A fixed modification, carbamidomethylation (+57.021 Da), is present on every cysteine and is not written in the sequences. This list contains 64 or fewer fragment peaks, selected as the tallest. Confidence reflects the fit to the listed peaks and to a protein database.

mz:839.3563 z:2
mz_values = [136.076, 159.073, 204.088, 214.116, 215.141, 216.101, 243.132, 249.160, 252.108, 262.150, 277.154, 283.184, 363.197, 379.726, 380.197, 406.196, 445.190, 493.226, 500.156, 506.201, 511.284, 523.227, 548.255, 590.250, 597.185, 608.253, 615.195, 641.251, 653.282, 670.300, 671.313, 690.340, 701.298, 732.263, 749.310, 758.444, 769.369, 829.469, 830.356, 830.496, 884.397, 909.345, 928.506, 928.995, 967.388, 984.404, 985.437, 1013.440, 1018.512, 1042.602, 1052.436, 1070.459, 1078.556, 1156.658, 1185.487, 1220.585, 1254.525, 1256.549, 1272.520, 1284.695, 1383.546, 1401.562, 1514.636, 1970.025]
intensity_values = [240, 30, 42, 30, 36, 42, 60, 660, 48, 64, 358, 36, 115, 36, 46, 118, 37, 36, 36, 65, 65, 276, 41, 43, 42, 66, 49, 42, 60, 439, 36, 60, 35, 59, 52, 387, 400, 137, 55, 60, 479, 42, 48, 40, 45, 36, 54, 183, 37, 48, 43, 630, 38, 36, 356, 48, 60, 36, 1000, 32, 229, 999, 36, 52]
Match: YLESDGEDVFCTSR
P(correct): 99%
Mods: only the fixed ones; Theoretical neutral mass: 1676.6988 Da; Error: -0.5 ppm; Neutral mass: 1676.698 Da; Residues whose order the peaks leave open: S13-R14
Peak identities:
136.08,immonium Y
215.14,internal-LE-CO
243.13,internal-LE
249.16,a2
262.15,y2
277.15,b2
363.20,y3
406.20,b3
445.19,internal-LESD
493.23,b4
506.20,y4-NH3
523.23,y4
590.25,b5-H2O
608.25,b5
653.28,y5-NH3
670.30,y5
749.31,y13-NH3^2
769.37,y6
830.36,parent-H2O^2
884.40,y7
909.35,b8
1013.44,y8
1052.44,y9-H2O
1070.46,y9
1185.49,y10
1254.53,y11-H2O
1272.52,y11
1383.55,y12-H2O
1401.56,y12
1514.64,y13

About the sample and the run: Organism: Sus scrofa domesticus. The protease used was trypsin. Spectra from TripleTOF 5600.